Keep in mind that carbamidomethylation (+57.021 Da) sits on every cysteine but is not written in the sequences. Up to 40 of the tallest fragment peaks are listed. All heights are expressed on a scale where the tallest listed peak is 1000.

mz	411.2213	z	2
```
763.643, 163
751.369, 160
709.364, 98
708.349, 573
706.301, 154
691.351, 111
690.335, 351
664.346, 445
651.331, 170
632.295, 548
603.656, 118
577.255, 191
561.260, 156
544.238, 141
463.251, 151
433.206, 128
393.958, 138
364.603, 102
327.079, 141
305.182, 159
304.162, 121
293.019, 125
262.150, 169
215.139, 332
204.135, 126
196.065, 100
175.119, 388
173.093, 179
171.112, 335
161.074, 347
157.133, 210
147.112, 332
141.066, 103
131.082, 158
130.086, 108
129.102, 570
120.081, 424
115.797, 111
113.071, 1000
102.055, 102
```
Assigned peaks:
y1: 147.112
y2: 204.135
y3: 305.182
y5: 463.251
y7: 651.331
y8: 708.349
b2: 171.112
y1-H2O: 129.102
y1-NH3: 130.086
y8-H2O: 690.335
Sequence: LGSTSATGK (prob. 99%)
Modified residues: none | Precursor mass error: -1.2 ppm | Share of listed intensity explained: 30% | Backbone bonds with an ion: 6 of 8 | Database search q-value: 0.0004 | From protein: U3 small nucleolar RNA-associated protein 4 homolog (Utp4, Q8R2N2) | Protein positions: 360-368 | Residues the ladder does not order: S3-T4, S5-A6

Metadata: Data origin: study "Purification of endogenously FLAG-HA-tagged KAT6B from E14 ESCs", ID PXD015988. Sampled organism(s): Mus musculus. Nuclear extract, anti-FLAG bead pull-down, 3xFLAG peptide elution, SDS-PAGE, in-gel trypsin digestion, StageTip cleanup; nanoLC on 50 cm EASY-Spray column, Orbitrap Fusion Lumos DDA with HCD and ion trap MS2. The peptides result from digestion with trypsin. Precursors were fragmented using HCD; instrument: Orbitrap Fusion Lumos.